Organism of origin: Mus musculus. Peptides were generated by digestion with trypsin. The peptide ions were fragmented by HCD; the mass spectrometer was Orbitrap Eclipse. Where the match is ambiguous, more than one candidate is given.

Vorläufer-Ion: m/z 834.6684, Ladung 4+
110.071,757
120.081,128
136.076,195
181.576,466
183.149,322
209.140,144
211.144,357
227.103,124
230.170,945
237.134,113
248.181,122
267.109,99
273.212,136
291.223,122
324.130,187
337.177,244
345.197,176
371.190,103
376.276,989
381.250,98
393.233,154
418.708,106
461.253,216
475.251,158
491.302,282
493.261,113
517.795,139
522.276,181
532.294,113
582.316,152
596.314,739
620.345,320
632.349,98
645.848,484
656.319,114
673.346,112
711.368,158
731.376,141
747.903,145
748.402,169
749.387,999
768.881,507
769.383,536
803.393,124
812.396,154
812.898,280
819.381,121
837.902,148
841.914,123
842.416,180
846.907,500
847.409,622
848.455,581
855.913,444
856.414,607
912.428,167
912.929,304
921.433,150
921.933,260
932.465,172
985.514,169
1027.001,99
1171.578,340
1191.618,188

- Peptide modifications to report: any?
  Yes. Mods: a TMT 6/10/11-plex tag on the N-terminus and a TMT 6/10/11-plex tag on K25.

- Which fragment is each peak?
  376.276 -> y1 +K(tmt) | 491.302 -> y2 +D | 620.345 -> y3 +E | 749.387 -> y4 +E | 848.455 -> y5 +V | 985.514 -> y6 +H | 493.261 -> y6++ | 1171.578 -> y8 +GE | 747.903 -> y11++ +PLI | 345.197 -> b1 +(tmt)-D | 673.346 -> b4 +GRD | 337.177 -> b4++ | 418.708 -> b5++ +Y | 475.251 -> b6++ +I | 1191.618 -> b8 +IE | 596.314 -> b8++ | 645.848 -> b9++ +V | 711.368 -> b10++ +M | 768.881 -> b11++ +D | 812.396 -> b12++ +S | 855.913 -> b13++ +S | 921.433 -> b14++ +M | 731.376 -> y4-H2O | 656.319 -> b4-NH3 | 819.381 -> b5-NH3 | 932.465 -> b6-NH3 | 803.393 -> b12-H2O++ | 846.907 -> b13-H2O++ | 912.428 -> b14-H2O++ | 183.149 -> int. PL-CO | 209.140 -> int. HV-CO | 211.144 -> int. PL | 237.134 -> int. HV | 267.109 -> int. EH | 324.130 -> int. GEH | 381.250 -> int. PLIG | 110.071 -> imm. H | 136.076 -> imm. Y | 230.170 -> intact tag | 748.402 -> y11++ isotope | 769.383 -> b11++ isotope | 812.898 -> b12++ isotope | 847.409 -> b13-H2O++ isotope | 856.414 -> b13++ isotope | 912.929 -> b14-H2O++ isotope | 921.933 -> b14++ isotope

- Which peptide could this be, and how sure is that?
  (tmt)-DGRDYIIEVMDSSMPLIGEHVEEDK(tmt)
Reliability: 99%
Next best: none in contention

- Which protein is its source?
  Synapsin-3 (Syn3, Q8JZP2), residues 357 to 381.

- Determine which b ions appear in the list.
  b1, b4, b5, b6, b8, b9, b10, b11, b12, b13 and b14.